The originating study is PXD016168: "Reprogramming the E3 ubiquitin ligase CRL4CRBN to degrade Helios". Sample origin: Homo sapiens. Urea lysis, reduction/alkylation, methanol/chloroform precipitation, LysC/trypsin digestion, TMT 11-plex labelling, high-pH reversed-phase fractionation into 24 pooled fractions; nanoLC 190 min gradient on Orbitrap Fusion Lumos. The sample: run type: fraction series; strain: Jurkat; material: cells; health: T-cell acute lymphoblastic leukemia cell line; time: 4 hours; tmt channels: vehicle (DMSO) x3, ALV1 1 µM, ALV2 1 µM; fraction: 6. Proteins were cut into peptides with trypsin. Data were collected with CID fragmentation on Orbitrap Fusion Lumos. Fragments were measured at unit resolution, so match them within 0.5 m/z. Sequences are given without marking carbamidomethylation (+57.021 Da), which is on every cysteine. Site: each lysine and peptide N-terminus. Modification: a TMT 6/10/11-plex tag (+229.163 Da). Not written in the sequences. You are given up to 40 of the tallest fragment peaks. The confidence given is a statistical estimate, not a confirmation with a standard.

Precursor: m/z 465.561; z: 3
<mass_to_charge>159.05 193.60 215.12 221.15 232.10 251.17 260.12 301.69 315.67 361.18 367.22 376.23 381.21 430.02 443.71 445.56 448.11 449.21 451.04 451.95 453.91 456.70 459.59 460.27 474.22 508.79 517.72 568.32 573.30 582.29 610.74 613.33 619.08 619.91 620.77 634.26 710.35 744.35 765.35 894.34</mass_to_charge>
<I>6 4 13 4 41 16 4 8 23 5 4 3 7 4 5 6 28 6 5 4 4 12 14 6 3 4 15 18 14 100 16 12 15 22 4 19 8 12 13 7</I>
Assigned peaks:
232.10	y2
361.18	y3
448.11	y4
634.26	y5
765.35	y6
894.34	y7
193.60	b1(2+)
251.17	b2(2+)
315.67	b3(2+)
381.21	b4(2+)
474.22	b5(2+)
517.72	b6(2+)
582.29	b7(2+)
610.74	b8(2+)
215.12	y2-NH3
613.33	b3-NH3
744.35	b4-NH3
508.79	b6-H2O(2+)
573.30	b7-H2O(2+)
459.59	precursor-H2O(3+)
159.05	immonium W
449.21	y4 13C
First choice: RDEMWSEGR, 99%
Share of listed intensity explained: 73%; Backbone bonds with an ion: 8 of 8; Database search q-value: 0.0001; Protein: Isoform 2 of Periphilin-1 (PPHLN1, Q8NEY8-2); Species: Homo sapiens